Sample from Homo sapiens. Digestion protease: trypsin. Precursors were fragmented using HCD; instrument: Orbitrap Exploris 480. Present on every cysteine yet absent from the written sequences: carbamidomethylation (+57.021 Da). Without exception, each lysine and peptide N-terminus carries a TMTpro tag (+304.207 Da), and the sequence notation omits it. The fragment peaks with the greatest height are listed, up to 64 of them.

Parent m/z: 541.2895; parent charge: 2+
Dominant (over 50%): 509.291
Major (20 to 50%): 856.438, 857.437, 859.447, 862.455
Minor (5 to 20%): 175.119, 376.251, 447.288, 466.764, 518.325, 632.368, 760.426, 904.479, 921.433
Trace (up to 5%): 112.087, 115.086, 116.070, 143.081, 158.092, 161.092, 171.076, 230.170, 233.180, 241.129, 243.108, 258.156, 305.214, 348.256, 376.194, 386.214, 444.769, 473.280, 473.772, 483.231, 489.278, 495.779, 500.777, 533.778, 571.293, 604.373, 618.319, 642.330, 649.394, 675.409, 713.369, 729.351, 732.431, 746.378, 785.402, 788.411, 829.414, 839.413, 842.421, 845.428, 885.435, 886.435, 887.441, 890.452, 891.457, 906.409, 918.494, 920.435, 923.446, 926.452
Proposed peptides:
1. AAANQM(+15.99)R: probable
Modified residues: oxidation on M6
Formula: C37[13C]7H77N13[15N]2O14S
Calculated mass: 1080.5671 Da
Share of listed intensity explained: 41%
Backbone bonds with an ion: 6 of 6
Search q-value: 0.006
Observed mass: 1080.564 Da
What each peak is: 175.12 y1, 376.25 b1, 447.29 b2, 518.33 b3, 632.37 b4, 760.43 b5, 158.09 y1-NH3, 258.16 y2-CH4SO, 386.21 y3-CH4SO, 571.29 y5-CH4SO, 642.33 y6-CH4SO, 348.26 a1, 604.37 a4, 732.43 a5, 509.29 precursor-CH4SO^2+, 112.09 Imm-R-NH3, 305.21 tag ion